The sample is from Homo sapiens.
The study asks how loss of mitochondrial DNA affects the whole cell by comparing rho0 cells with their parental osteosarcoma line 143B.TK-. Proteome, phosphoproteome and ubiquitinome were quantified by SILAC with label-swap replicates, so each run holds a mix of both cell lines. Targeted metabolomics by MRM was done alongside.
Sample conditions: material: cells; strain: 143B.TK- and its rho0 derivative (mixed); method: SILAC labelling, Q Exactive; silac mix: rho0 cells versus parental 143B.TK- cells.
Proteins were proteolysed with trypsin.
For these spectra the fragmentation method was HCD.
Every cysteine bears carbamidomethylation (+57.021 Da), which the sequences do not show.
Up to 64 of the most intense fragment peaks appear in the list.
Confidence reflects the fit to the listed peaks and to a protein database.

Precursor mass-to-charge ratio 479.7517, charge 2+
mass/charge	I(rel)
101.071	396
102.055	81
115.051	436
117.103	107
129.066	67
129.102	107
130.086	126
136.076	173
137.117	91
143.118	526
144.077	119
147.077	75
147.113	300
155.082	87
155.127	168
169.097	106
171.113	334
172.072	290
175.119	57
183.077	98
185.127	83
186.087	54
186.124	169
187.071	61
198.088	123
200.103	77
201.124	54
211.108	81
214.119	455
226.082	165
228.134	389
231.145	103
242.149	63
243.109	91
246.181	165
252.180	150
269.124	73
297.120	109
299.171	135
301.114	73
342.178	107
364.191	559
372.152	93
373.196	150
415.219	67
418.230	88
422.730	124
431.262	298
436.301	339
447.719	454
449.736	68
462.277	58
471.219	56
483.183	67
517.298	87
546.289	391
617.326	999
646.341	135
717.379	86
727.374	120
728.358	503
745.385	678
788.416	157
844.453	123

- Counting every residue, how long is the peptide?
  Number of residues: 9.

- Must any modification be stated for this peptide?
  Affirmative: carbamylation on the N-terminus.

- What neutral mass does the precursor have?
  Neutral mass = 2 × (m/z − 1.00728) = 957.489 Da.

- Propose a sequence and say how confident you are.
  * (carb)-AVQADGQVK	99%

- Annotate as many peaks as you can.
  101.071 [immonium Q], 115.051 [b1], 129.102 [y1-H2O], 130.086 [y1-NH3], 147.113 [y1], 186.087 [int GQ], 186.124 [a2], 187.071 [int AD], 200.103 [int QA], 214.119 [b2], 228.134 [int VQ], 246.181 [y2], 299.171 [int VQA], 301.114 [int DGQ], 342.178 [b3], 364.191 [y7-H2O++], 372.152 [int QADG], 373.196 [y7++], 422.730 [y8++], 431.262 [y4], 546.289 [y5], 617.326 [y6], 727.374 [y7-H2O], 728.358 [y7-NH3], 745.385 [y7], 844.453 [y8]

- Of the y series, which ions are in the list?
  y1, y2, y4, y5, y6, y7 and y8.

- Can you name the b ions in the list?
  b1, b2 and b3.

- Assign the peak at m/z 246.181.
  At m/z 246.181: y2, corresponding to the last 2 residues (VK), charge 1+.